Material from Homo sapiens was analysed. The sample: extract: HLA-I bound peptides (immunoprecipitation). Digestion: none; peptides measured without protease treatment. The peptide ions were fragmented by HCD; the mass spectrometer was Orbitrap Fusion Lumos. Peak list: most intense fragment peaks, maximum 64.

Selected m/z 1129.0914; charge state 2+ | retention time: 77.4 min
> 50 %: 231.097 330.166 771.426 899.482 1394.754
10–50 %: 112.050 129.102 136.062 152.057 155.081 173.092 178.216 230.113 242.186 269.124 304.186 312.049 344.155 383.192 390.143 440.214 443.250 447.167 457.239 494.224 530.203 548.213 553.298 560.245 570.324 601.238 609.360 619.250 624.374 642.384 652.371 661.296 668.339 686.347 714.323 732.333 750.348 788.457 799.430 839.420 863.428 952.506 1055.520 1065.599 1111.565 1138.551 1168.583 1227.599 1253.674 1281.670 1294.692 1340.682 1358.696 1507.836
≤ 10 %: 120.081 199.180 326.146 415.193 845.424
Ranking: {"TEVIKAEQPDGLILGM(ox)GGQTAL": "confident, 99%"}
Modifications: oxidation on M16
Calculated mass: 2256.1671 Da
Precursor error: +0.5 ppm
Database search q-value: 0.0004
Precursor neutral mass: 2256.168 Da
Order not fixed by the main ion series: T1-E2, K5-A6, P9-D10, G15-Q19, T20-L22
Annotated peaks:
y3 304.186
y8 750.348
y9 863.428
y14 1358.696
b2 231.097
b3 330.166
b4 443.250
b6 642.384
b7 771.426
b8 899.482
b10 1111.565
b11 1168.583
b12 1281.670
b13 1394.754
b14 1507.836
y8-CH4SO 686.347
y8-H2O 732.333
y9-CH4SO 799.430
y9-H2O 845.424
y14-CH4SO 1294.692
y14-H2O 1340.682
b6-H2O 624.374
a12 1253.674
int. TA-H2O 155.081
int. TA 173.092
int. QT 230.113
int. IK 242.186
int. GGQT 344.155
int. PDGL 383.192
int. M(ox)GGQ 390.143
int. KAEQ 457.239
int. PDGLIL 609.360